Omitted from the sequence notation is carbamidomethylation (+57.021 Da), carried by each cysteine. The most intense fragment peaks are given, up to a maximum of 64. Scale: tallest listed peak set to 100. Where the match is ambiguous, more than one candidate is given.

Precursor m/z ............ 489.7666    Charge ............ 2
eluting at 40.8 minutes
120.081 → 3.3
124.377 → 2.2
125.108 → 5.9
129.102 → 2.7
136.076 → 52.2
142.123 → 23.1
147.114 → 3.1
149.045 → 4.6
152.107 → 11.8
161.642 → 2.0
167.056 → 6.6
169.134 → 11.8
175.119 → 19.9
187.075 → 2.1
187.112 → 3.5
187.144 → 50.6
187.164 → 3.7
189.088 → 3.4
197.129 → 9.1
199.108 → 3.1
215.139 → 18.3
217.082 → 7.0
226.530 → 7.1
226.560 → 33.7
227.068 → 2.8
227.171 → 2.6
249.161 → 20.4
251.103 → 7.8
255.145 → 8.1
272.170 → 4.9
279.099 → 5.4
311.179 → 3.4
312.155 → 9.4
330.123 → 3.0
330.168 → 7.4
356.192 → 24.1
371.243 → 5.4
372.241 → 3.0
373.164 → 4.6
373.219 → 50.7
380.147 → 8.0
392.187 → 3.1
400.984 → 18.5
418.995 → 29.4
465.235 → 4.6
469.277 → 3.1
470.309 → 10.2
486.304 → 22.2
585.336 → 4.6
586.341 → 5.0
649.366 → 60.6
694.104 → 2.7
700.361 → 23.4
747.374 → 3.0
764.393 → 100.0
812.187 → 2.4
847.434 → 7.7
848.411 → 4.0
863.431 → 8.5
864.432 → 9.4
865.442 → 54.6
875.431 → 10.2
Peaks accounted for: 175.119 is y1, 373.219 is y3, 486.304 is y4, 649.366 is y5, 764.393 is y6, 865.442 is y7, 215.139 is b2, 330.168 is b3, 356.192 is y3-17, 469.277 is y4-17, 747.374 is y6-17, 847.434 is y7-18, 848.411 is y7-17, 197.129 is b2-18, 312.155 is b3-18, 187.144 is a2, 189.088 is TD-28 internal, 199.108 is PT internal, 217.082 is TD internal, 251.103 is DY-28 internal, 279.099 is DY internal, 380.147 is TDY internal, 136.076 is imm Y
Ranked matches: {"LTDYLPTR": "confident, 99%"}
Molecular formula: C44H71N11O14 | Precursor error: +0.5 ppm | Matched intensity: 63% | Backbone bonds with an ion: 6 of 7 | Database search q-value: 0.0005 | Measured neutral mass: 977.519 Da | Stretches of unproven order: P6-T7
Another precursor seems to contribute: LYDDVVPR [z=2] - 272.170 is y2, 371.243 is y3, 470.309 is y4, 585.336 is y5, 700.361 is y6, 863.431 is y7

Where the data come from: Sample organism: Fomitopsis pinicola. Digestion of the proteins employed trypsin. Acquisition instrument: Orbitrap Exploris 480.